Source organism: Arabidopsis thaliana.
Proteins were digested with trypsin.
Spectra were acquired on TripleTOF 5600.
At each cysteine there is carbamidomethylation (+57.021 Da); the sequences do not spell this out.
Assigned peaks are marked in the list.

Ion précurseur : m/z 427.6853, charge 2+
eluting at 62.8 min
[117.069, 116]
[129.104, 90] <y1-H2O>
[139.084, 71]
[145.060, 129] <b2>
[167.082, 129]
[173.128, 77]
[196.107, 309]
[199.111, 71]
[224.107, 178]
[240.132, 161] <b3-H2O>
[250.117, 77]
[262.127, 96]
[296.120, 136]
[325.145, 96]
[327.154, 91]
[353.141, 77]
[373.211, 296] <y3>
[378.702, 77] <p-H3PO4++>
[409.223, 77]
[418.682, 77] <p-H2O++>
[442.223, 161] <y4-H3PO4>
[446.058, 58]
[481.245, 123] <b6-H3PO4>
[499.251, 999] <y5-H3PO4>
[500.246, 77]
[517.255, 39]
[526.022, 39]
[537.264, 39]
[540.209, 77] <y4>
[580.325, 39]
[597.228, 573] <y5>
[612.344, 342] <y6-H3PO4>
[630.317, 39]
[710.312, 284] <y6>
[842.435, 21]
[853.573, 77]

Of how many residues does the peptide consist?
8 residues long.

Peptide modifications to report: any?
Yes. Modification(s): phosphorylation on S5.

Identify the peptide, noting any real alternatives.
#1 GSLGS[+79.9663]PEK	99%

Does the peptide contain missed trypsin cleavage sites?
No, none.